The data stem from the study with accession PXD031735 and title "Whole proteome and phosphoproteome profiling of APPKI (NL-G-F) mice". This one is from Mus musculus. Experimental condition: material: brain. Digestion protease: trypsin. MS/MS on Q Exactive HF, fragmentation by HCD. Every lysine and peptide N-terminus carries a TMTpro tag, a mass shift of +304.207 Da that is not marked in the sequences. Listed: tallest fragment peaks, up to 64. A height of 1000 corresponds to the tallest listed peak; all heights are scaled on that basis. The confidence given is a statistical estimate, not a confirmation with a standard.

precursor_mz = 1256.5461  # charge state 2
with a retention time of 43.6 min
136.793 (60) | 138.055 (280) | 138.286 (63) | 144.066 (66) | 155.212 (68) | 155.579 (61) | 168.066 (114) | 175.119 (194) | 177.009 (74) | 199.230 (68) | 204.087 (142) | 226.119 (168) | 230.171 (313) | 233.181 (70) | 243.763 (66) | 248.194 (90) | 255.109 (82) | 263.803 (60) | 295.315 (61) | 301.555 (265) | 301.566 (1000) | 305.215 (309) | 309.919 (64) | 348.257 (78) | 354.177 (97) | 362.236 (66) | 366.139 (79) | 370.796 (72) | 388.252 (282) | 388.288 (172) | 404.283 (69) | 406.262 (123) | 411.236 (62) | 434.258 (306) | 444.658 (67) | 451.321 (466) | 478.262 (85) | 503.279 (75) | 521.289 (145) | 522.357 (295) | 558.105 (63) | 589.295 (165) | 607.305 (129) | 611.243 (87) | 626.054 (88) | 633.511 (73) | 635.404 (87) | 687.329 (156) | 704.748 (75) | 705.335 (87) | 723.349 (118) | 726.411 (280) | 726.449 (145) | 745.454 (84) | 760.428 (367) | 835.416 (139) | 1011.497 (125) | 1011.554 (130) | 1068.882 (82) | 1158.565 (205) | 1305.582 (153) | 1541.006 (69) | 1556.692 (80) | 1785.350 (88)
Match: TDRT[Phospho]PAT[Phospho]PEEDLDETTTR - 90%
Monoisotopic mass: 2511.0740 Da; Mass error: +1.5 ppm; Share of listed intensity explained: 20%; Bonds covered: 7 of 17; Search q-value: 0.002; Protein match: Janus kinase and microtubule-interacting protein 1 (Jakmip1, Q8BVL9); Taxon: Mus musculus; Measured neutral mass: 2511.078 Da
Assigned peaks: 760.428 -> b4-98 | 305.215 -> intact tag | 175.119 -> y1 | 589.295 -> y5-18 | 1305.582 -> y11 | 521.289 -> b2 | 835.416 -> y7 | 607.305 -> y5 | 406.262 -> b1 | 478.262 -> y4 | 503.279 -> b2-18